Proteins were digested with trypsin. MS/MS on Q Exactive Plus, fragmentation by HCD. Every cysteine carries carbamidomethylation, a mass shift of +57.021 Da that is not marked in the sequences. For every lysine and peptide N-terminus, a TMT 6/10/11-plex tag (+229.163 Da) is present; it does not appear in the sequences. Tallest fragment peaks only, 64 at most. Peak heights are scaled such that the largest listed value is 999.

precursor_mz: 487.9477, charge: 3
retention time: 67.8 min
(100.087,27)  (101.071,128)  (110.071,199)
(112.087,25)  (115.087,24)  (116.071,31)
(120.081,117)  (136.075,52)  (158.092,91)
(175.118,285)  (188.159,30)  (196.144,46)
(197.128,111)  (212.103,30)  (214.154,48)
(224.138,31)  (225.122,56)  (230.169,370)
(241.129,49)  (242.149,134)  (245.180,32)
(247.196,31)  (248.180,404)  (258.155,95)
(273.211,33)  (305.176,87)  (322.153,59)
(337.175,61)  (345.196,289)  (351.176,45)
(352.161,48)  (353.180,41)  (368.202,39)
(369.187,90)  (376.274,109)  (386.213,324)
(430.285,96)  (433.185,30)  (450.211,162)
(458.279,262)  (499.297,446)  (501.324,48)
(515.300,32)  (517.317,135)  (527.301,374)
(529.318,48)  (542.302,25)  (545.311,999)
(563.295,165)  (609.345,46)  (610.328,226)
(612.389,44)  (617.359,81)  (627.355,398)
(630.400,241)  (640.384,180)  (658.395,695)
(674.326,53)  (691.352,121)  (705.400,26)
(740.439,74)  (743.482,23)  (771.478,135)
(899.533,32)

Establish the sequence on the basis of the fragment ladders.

Given a precursor m/z of 487.9477 and a charge of 3+, the neutral mass equals 1460.821 Da.

Here is the y series, read from the C-terminus and starting from water plus a proton (19.018):
y1 175.118: +156.100 = R
y2 322.153: +147.035 = M(+15.99)
y3 450.211: +128.058 = Q
y4 563.295: +113.084 = L/I
y5 691.352: +128.057 = Q
Taking the last y ion from MH+ leaves 770.48 = a gap of unknown composition

b ladder (N-terminus first), start = proton (1.007):
b1 345.196: +344.189 = D with the terminal +229.16
b2 458.279: +113.083 = L/I
b3 545.311: +87.032 = S
b4 658.395: +113.084 = L/I
b5 771.478: +113.083 = L/I
b6 899.533: +128.055 = Q

The peptide DLSLLQIQM[+15.9949]R is the match, with a theoretical mass of 1460.822 Da. Caveat: nothing in these steps tells L from I.

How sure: high, 99%
Matched peaks: 175.118 (y1) | 322.153 (y2) | 450.211 (y3) | 563.295 (y4) | 691.352 (y5) | 345.196 (b1) | 458.279 (b2) | 545.311 (b3) | 658.395 (b4) | 771.478 (b5) | 899.533 (b6) | 158.092 (y1-NH3) | 258.155 (y2-CH4SO) | 386.213 (y3-CH4SO) | 433.185 (y3-NH3) | 499.297 (y4-CH4SO) | 627.355 (y5-CH4SO) | 674.326 (y5-NH3) | 740.439 (y6-CH4SO) | 527.301 (b3-H2O) | 640.384 (b4-H2O) | 430.285 (a2) | 517.317 (a3) | 630.400 (a4) | 743.482 (a5) | 214.154 (internal-LQ-CO) | 242.149 (internal-LQ) | 101.071 (imm Q) | 112.087 (imm R-NH3) | 230.169 (whole tag)